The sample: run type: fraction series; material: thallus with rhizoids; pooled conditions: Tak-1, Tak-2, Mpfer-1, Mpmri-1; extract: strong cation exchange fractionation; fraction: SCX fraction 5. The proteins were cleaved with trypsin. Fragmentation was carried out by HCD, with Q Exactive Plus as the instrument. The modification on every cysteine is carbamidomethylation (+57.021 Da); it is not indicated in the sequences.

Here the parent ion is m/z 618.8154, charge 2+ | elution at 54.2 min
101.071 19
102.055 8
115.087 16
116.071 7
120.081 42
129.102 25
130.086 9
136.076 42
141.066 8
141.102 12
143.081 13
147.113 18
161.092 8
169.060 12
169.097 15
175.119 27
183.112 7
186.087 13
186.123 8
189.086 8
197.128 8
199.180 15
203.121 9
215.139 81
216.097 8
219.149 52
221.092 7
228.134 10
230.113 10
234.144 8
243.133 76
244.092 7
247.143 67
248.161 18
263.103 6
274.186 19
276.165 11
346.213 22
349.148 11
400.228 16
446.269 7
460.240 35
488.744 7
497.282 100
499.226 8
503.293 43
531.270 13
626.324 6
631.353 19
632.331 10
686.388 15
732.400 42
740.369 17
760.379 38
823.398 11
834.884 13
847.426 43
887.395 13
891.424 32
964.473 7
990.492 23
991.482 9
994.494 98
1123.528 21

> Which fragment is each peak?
[(102.055, "imm(E)"), (120.081, "imm(F)"), (129.102, "y1-H2O"), (130.086, "y1-NH3"), (147.113, "y1"), (219.149, "a2"), (230.113, "internal GAT"), (234.144, "y2"), (247.143, "b2"), (346.213, "b3"), (460.240, "y4"), (760.379, "y8"), (891.424, "y9"), (990.492, "y10")]

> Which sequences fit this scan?
VFVMGATAPESK
Confidence: 99%

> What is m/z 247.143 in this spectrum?
The peak at m/z 247.143 comes from b2, that is, the first 2 residues (VF), charge 1+.

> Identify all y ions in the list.
y1, y2, y4, y8, y9 and y10.

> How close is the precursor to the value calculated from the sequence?
The expected m/z is 618.8183, making the error -4.7 ppm.